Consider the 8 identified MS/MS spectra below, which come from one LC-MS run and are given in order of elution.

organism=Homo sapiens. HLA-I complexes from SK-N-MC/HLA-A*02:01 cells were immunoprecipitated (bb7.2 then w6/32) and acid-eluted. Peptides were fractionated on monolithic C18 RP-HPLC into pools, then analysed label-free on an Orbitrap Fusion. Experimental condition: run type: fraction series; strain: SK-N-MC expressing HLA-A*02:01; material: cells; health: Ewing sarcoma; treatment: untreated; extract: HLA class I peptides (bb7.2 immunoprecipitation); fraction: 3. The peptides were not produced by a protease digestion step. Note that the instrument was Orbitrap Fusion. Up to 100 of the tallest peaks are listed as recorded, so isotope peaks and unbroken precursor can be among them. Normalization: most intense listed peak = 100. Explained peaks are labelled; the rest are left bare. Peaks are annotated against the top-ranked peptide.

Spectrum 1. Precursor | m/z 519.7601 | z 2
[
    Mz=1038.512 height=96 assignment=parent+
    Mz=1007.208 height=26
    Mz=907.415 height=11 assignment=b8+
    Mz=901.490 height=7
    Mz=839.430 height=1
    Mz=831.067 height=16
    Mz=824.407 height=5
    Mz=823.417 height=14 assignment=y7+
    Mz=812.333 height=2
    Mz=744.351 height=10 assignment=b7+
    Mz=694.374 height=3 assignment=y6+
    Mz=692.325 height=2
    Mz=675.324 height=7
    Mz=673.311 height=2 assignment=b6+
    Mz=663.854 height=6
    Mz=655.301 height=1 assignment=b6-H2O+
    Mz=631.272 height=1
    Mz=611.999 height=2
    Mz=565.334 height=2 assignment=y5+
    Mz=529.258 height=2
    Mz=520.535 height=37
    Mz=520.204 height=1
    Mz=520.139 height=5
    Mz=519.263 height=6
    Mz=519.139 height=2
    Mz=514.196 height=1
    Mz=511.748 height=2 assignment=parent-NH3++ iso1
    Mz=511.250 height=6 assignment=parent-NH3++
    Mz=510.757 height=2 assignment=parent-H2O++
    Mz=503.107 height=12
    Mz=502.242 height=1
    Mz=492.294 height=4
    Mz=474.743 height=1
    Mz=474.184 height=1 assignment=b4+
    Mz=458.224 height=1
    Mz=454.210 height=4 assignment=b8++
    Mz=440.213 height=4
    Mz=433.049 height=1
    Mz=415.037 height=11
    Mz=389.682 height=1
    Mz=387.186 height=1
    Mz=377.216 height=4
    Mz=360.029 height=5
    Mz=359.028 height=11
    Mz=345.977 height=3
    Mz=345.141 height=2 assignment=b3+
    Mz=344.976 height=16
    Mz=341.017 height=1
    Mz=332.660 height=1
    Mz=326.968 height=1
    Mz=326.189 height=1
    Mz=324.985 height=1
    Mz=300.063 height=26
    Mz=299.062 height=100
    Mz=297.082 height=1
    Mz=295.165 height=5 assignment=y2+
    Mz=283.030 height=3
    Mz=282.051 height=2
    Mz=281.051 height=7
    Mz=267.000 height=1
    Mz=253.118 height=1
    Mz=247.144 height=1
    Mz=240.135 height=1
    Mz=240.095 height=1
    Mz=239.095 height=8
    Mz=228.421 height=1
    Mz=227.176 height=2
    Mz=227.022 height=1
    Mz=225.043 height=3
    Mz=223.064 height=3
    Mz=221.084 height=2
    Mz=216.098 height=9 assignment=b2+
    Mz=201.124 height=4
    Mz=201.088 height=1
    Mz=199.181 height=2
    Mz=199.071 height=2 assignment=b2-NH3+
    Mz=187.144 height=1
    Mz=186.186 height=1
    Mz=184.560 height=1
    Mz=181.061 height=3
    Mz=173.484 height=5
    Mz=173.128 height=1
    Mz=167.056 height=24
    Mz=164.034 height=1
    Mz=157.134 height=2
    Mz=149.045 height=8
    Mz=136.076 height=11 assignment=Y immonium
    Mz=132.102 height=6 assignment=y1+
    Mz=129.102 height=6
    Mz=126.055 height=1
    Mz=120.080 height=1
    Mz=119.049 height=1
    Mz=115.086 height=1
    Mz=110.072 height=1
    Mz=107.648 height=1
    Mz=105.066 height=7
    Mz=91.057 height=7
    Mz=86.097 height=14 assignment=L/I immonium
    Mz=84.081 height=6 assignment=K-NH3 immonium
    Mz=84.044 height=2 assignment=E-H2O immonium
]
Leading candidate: SQEEKAAYL [firm]

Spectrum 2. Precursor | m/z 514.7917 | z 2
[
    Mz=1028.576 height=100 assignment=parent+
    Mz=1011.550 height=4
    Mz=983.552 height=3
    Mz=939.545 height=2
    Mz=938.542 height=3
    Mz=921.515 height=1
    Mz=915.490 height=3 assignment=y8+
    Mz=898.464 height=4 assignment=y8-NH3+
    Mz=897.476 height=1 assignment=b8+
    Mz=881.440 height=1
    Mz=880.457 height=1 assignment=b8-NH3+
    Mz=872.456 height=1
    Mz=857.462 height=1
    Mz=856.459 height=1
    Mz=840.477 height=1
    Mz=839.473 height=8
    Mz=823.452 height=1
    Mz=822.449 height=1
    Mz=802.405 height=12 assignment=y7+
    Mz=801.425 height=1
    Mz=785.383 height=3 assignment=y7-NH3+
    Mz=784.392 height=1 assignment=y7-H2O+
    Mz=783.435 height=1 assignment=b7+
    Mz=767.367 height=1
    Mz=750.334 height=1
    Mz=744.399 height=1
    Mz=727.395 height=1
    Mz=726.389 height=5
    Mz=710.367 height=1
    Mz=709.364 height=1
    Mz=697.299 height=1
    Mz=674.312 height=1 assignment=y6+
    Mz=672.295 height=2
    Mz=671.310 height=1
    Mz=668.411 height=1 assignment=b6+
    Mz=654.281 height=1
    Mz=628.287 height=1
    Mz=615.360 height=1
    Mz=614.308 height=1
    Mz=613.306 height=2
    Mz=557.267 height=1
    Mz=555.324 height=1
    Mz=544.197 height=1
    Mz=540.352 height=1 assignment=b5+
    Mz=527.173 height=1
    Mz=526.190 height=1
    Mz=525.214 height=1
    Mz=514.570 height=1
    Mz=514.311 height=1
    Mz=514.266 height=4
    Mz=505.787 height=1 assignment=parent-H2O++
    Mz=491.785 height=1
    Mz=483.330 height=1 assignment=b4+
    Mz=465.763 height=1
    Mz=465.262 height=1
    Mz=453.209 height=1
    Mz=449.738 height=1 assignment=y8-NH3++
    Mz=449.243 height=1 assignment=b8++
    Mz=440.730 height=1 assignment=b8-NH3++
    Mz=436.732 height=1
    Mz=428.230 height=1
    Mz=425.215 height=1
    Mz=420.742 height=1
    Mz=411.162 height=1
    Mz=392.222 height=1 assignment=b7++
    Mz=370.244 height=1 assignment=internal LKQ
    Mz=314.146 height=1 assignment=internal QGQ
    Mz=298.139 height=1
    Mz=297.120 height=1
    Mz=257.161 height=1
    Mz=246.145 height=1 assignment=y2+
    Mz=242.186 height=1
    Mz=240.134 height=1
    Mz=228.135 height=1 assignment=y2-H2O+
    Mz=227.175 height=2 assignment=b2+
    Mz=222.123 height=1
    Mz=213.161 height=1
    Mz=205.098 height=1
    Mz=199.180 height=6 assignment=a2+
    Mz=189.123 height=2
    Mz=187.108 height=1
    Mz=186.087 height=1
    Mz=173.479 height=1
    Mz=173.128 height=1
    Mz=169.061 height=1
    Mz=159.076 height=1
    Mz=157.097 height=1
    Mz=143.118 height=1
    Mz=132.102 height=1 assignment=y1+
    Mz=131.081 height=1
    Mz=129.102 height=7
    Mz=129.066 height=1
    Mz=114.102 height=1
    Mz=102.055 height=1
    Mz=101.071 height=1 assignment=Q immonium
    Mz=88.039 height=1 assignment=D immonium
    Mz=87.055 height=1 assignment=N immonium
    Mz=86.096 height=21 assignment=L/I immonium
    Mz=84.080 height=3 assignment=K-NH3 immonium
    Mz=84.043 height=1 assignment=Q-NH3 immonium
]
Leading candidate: LLKQGQDNL [firm]

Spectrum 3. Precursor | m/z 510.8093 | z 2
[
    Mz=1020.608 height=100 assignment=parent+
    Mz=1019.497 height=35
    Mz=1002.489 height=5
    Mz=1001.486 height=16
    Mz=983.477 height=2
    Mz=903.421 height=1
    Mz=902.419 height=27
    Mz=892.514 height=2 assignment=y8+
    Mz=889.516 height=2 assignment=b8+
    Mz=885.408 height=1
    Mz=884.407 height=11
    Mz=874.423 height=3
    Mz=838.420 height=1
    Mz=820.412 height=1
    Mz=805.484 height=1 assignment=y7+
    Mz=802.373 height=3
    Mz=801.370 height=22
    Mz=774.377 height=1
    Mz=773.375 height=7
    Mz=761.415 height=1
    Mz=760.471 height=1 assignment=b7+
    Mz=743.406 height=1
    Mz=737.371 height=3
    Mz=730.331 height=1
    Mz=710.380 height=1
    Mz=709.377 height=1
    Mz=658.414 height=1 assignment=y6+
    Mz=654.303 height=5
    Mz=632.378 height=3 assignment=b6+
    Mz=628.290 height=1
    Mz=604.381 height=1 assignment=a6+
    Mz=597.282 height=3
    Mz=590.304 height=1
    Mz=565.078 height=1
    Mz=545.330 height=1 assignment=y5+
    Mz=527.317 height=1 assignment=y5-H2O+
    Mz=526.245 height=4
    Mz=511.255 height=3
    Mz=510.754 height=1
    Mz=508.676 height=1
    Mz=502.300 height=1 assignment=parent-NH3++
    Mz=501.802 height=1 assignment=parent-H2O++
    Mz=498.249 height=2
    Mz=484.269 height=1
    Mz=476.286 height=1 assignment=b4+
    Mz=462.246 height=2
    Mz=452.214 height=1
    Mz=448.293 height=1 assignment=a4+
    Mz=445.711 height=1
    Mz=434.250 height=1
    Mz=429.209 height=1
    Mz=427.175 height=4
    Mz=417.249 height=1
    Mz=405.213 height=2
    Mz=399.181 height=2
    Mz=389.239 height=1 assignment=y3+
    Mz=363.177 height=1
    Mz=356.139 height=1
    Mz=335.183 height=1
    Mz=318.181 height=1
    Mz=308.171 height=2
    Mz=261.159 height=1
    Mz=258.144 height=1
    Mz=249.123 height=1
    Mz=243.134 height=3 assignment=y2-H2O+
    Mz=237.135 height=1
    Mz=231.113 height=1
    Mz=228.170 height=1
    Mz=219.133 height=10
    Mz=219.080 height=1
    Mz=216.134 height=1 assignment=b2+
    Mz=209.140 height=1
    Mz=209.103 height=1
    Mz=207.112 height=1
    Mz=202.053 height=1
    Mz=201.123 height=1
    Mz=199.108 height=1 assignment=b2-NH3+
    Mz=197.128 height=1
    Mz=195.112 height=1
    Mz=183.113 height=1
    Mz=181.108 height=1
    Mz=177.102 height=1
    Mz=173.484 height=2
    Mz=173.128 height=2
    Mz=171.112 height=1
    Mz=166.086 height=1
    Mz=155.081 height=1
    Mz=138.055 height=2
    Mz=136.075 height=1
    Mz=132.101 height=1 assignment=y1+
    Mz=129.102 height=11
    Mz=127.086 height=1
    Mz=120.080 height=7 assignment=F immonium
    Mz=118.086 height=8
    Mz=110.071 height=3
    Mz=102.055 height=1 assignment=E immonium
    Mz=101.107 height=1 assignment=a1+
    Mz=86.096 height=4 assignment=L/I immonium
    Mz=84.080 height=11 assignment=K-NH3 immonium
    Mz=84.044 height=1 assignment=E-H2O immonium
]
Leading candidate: KSFLGVKEL [good]
Probably co-isolated: AM(ox)AHVAGFTV, 2+, precursor 510.25. Ions: y1+ 118.086, b2+ 219.080, y2+ 219.133, b4+ 427.175, b5+ 526.245, b6+ 597.282, b7+ 654.303, b8+ 801.370, b9+ 902.419

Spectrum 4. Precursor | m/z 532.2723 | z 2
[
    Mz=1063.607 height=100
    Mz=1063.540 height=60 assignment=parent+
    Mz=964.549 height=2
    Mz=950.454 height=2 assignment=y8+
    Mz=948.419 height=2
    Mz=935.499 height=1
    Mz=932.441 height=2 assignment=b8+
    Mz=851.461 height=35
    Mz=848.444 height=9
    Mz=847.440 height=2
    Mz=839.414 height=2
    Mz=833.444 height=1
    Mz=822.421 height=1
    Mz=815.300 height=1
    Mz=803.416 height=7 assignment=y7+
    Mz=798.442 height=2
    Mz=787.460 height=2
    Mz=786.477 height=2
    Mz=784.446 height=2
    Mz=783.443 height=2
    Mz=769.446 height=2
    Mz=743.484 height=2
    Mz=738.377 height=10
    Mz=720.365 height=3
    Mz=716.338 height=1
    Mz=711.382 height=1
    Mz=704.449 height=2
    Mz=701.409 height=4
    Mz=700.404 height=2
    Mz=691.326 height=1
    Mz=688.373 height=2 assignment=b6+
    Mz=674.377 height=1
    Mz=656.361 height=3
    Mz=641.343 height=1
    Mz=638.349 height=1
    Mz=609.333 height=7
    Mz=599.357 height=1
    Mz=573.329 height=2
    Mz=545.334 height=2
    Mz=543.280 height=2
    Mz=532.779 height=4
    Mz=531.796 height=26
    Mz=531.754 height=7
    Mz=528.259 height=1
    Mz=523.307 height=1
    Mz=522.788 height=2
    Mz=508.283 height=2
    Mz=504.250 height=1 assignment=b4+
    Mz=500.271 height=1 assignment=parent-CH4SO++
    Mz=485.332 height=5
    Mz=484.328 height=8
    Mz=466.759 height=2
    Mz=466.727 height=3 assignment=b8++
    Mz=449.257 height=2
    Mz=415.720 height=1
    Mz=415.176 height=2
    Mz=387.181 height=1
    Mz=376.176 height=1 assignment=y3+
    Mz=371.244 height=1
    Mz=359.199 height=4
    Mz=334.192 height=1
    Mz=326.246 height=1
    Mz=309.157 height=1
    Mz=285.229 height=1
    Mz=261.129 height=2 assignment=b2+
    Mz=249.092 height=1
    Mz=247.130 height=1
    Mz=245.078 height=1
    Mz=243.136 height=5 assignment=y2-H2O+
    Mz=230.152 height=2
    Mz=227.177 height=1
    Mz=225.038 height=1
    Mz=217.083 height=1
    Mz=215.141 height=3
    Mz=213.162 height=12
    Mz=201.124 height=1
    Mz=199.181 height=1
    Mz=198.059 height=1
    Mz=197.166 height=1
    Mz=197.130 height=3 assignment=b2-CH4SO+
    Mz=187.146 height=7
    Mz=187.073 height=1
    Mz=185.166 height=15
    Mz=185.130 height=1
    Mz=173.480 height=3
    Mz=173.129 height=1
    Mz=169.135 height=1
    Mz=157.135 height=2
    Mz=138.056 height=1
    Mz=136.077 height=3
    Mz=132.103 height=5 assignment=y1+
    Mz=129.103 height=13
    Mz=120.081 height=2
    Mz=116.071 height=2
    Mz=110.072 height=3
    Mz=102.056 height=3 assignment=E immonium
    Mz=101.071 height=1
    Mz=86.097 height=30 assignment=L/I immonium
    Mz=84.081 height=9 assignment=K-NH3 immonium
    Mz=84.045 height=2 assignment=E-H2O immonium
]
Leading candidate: LM(ox)KDLADEL [good]
Probably co-isolated: TLM(ox)TDPVRL, 2+, precursor 531.29. Ions: b2+ 215.141, y4+ 484.328, y5+ 599.357, y6+ 700.404, y7+ 847.440

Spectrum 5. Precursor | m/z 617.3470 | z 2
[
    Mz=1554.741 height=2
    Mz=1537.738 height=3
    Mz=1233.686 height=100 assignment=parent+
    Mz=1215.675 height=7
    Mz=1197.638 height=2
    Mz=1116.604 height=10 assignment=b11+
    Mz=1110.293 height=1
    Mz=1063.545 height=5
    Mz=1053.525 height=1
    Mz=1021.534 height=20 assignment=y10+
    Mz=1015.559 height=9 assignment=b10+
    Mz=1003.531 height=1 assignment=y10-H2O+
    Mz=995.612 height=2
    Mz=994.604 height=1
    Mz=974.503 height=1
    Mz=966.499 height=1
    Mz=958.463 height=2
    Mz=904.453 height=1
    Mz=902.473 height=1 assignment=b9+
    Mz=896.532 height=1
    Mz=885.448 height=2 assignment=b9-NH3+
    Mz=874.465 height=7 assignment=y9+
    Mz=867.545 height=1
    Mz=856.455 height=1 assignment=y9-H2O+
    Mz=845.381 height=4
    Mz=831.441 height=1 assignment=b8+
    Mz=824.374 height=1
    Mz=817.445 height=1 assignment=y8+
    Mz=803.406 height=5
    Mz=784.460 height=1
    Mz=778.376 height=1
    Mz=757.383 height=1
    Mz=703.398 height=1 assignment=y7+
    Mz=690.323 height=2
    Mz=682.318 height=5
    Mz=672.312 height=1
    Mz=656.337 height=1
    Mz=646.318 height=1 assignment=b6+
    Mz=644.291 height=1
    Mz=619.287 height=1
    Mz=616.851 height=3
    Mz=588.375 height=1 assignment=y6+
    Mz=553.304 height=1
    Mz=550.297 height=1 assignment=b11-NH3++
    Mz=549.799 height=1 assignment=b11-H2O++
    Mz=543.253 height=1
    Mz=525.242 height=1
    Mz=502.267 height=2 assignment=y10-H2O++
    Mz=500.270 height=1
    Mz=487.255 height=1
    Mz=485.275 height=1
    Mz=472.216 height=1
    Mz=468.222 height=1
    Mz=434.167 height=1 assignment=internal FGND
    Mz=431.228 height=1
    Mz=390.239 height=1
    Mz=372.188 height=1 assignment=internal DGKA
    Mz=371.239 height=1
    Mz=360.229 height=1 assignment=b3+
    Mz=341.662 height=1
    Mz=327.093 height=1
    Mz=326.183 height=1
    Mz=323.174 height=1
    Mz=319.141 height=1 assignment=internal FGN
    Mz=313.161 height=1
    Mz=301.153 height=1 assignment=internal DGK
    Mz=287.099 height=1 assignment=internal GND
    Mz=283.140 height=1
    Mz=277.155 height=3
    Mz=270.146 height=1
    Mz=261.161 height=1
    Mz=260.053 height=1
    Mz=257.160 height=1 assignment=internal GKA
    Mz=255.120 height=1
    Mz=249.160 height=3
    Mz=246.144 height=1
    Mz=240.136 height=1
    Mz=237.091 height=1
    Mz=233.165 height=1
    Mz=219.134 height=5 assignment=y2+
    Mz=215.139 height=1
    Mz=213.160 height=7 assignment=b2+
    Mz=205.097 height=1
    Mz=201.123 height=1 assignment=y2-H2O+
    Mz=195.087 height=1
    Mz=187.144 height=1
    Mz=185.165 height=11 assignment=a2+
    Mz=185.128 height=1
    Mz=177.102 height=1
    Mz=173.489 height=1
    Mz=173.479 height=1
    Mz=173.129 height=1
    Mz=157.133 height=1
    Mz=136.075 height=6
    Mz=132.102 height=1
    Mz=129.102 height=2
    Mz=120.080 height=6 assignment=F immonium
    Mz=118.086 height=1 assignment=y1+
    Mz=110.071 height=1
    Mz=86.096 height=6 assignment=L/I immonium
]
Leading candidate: VLFGNDGKALTV [firm]

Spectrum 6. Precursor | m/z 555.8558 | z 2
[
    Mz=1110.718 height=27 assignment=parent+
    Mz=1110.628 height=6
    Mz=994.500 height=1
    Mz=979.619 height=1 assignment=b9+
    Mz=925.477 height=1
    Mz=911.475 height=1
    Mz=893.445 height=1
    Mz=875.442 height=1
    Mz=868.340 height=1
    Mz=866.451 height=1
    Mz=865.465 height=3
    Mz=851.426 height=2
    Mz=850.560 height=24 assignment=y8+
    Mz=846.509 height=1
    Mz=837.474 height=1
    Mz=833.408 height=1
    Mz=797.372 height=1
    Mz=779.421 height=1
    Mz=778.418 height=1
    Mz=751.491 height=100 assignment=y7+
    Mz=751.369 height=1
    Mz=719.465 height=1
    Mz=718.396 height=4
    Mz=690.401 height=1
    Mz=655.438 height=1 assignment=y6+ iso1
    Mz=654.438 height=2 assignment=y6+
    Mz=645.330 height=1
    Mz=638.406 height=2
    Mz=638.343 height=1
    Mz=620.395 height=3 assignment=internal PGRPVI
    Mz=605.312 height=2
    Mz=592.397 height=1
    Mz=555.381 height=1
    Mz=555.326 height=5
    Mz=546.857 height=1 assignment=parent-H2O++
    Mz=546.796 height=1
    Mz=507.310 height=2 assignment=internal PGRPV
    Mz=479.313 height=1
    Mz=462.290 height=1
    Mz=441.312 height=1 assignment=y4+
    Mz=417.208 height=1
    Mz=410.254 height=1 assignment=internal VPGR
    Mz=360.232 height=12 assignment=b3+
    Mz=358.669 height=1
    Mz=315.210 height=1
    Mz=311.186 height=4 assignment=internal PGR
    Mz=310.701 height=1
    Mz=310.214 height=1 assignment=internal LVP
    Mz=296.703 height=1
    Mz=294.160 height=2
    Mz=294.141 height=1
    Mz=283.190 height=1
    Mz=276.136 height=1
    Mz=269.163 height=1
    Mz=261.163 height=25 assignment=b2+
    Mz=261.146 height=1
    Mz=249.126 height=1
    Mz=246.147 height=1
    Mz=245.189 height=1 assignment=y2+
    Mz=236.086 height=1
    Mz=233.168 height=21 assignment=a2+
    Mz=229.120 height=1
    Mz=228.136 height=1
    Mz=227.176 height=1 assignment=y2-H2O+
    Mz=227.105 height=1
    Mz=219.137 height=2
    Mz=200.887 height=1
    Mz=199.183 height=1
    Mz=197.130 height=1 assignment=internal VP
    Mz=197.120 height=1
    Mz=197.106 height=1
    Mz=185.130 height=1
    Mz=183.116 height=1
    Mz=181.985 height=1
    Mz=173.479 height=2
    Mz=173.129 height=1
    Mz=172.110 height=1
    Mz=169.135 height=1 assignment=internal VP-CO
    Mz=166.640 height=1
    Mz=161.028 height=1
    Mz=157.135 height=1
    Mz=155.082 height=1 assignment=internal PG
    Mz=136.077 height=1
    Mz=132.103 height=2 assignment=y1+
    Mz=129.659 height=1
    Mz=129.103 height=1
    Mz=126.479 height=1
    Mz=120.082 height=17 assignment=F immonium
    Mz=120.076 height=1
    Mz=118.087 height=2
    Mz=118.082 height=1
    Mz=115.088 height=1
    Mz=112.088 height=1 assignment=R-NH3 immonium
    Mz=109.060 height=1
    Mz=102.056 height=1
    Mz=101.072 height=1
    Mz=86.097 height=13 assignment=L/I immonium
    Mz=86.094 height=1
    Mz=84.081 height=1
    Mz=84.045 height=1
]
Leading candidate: FLVPGRPVIL [good]
Probably co-isolated: FIPEGTFTTV, 2+, precursor 556.29. Ions: y1+ 118.087, y2+ 219.137, b6+ 645.330, y8+ 851.426, b8+ 893.445, b9+ 994.500

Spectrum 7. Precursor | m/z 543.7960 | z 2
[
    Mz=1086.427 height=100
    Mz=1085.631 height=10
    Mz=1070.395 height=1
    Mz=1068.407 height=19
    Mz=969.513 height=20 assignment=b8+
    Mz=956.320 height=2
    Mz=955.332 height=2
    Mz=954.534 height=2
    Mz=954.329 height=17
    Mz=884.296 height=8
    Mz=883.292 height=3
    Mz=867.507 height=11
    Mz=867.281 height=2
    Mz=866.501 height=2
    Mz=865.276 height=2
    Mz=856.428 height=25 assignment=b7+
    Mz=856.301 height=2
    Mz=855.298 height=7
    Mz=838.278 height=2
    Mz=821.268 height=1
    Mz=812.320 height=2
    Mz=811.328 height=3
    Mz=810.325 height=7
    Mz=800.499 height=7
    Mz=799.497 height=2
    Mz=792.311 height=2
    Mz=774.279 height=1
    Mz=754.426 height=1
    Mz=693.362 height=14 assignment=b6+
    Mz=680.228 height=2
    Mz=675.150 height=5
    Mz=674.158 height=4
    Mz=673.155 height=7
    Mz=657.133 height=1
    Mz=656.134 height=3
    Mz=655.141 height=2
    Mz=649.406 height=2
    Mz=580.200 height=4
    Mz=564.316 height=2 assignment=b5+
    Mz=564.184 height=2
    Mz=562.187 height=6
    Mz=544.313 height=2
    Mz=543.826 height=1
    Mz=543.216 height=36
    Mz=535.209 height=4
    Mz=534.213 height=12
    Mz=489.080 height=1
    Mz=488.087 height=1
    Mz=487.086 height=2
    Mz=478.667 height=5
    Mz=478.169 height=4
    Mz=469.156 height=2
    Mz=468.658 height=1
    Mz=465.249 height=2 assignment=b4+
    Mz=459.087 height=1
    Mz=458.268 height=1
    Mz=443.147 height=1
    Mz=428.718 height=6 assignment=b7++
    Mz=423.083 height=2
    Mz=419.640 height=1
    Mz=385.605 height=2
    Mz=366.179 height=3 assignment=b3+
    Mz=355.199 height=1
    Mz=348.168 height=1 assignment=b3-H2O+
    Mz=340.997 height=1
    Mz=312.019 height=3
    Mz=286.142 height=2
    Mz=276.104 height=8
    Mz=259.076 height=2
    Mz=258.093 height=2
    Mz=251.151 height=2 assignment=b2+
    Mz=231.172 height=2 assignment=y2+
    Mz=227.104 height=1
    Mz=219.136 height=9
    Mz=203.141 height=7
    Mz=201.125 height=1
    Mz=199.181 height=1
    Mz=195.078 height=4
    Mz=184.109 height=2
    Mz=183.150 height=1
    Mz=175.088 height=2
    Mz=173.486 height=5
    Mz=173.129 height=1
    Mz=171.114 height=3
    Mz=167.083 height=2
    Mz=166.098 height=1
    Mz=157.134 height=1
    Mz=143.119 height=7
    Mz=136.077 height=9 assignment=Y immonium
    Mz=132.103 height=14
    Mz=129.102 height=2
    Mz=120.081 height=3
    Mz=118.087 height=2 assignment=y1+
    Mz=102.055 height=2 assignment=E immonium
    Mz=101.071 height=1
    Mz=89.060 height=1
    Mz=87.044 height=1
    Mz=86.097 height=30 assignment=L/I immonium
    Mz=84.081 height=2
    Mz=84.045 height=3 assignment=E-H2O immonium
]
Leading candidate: HLDVVEYLV [firm]

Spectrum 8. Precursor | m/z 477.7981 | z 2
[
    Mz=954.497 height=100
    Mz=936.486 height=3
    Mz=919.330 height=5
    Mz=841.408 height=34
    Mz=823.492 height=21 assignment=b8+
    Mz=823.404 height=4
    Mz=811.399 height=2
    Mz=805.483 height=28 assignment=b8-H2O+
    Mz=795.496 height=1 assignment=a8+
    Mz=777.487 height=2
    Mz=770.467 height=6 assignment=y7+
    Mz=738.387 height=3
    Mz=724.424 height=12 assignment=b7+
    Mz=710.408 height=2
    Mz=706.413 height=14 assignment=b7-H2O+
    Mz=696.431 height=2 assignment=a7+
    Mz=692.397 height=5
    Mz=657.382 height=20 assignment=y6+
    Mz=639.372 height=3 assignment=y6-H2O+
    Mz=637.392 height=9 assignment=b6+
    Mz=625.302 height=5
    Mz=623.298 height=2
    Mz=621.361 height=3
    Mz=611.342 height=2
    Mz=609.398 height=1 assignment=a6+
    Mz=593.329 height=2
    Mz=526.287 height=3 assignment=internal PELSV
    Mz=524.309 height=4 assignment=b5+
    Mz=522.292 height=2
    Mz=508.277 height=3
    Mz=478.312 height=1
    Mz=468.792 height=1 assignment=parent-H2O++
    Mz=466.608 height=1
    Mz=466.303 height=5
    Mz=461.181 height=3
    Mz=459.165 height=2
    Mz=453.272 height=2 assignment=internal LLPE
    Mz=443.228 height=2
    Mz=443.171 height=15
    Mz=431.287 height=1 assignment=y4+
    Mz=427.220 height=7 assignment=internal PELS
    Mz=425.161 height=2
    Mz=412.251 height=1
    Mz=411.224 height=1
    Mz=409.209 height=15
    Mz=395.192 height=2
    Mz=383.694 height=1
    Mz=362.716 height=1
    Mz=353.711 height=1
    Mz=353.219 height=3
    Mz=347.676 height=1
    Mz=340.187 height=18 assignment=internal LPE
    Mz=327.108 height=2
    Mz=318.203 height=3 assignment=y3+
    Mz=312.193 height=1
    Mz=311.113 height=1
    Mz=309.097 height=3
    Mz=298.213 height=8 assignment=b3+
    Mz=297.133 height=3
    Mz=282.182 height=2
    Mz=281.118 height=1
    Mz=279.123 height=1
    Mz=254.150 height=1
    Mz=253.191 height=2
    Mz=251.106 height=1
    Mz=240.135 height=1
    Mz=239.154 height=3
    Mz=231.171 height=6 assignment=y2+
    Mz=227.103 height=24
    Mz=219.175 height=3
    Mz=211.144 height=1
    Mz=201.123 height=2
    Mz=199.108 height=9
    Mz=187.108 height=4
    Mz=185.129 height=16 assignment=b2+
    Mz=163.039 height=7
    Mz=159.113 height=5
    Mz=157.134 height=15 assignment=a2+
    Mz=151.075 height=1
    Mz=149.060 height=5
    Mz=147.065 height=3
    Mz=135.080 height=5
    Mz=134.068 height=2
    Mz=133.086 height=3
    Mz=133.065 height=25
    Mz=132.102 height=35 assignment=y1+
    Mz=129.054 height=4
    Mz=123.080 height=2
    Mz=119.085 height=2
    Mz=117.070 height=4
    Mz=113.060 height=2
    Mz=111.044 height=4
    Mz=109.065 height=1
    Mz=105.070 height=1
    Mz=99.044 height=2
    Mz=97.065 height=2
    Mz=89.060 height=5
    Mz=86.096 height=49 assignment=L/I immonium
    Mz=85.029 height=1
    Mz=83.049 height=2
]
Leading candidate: ALLPELSVL [firm]